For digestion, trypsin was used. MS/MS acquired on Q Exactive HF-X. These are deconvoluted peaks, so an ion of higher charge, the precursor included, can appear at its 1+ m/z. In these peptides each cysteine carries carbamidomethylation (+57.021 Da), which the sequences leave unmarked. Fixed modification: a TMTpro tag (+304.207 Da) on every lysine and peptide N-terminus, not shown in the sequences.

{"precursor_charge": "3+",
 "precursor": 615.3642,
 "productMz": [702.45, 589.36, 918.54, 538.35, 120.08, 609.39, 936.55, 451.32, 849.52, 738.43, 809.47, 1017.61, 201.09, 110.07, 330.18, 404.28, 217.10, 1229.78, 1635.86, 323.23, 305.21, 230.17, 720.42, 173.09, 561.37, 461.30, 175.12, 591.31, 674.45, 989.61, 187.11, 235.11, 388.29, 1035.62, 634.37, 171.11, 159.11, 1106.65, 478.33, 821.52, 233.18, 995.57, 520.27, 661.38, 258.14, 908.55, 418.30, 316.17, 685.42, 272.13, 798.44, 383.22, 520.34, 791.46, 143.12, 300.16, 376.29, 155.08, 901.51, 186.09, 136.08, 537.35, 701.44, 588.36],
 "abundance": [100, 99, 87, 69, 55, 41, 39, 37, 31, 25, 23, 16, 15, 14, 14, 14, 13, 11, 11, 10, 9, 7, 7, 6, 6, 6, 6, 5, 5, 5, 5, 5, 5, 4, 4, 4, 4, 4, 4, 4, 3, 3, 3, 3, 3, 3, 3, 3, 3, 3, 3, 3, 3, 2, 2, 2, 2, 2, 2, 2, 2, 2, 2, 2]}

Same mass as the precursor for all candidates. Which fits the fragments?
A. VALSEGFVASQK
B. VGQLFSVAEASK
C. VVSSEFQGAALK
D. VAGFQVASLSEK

VGQLFSVAEASK, choice B.

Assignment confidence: 99%
Explained peaks:
- 120.08: Imm-F
- 143.12: internal VA-CO
- 159.11: internal SV-CO
- 171.11: internal VA
- 173.09: internal AE-CO
- 186.09: internal GQ
- 187.11: internal SV
- 201.09: internal AE
- 217.10: internal FS-H2O
- 235.11: internal FS
- 258.14: internal SVA
- 272.13: internal AEA
- 300.16: internal VAE
- 305.21: whole tag
- 376.29: a1
- 404.28: b1
- 451.32: y1
- 461.30: b2
- 520.34: y2-H2O
- 538.35: y2
- 561.37: a3
- 589.36: b3
- 609.39: y3
- 674.45: a4
- 685.42: b4-NH3
- 702.45: b4
- 720.42: y4-H2O
- 738.43: y4
- 791.46: y5-H2O
- 809.47: y5
- 821.52: a5
- 849.52: b5
- 908.55: a6
- 918.54: b6-H2O
- 936.55: b6
- 995.57: y7
- 1017.61: b7-H2O
- 1035.62: b7
- 1106.65: b8